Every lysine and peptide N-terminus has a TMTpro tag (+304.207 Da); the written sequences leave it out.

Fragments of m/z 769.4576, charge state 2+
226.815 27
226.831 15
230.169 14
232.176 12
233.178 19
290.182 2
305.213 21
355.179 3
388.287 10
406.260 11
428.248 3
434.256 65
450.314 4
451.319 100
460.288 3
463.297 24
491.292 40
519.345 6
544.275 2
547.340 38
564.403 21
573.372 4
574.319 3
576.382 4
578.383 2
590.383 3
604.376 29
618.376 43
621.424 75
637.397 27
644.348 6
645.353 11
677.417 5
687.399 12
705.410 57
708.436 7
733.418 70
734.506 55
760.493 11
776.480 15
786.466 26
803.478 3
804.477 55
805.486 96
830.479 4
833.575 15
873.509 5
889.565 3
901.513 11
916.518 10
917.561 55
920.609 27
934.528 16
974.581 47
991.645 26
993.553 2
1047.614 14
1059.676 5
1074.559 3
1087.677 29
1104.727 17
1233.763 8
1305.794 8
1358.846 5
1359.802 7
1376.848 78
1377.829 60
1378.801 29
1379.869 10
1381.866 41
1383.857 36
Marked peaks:
  451.319 y1
  637.397 y2
  708.436 y3
  805.486 y4
  934.528 y5
  1047.614 y6
  491.292 b1
  604.376 b2
  733.418 b3
  901.513 b5
  916.518 y5-H2O
  463.297 a1
  576.382 a2
  873.509 a5
  305.213 whole tag
Top candidate: WLEPAWK (prob. 99%)
Monoisotopic mass: 1536.8950 Da
Observed mass: 1536.901 Da
Stretches of unproven order: none
Further peaks fit a co-eluting peptide: EIASVLGIK (2+), giving b2 547.340, y2 564.403, b3 618.376, y3 621.424, b4 705.410, y4 734.506, b5 804.477, y5 833.575, b6 917.561, y6 920.609, b7 974.581, y7 991.645, y8 1104.727

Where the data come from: The sample was digested using trypsin. The instrument used was Orbitrap Fusion Lumos.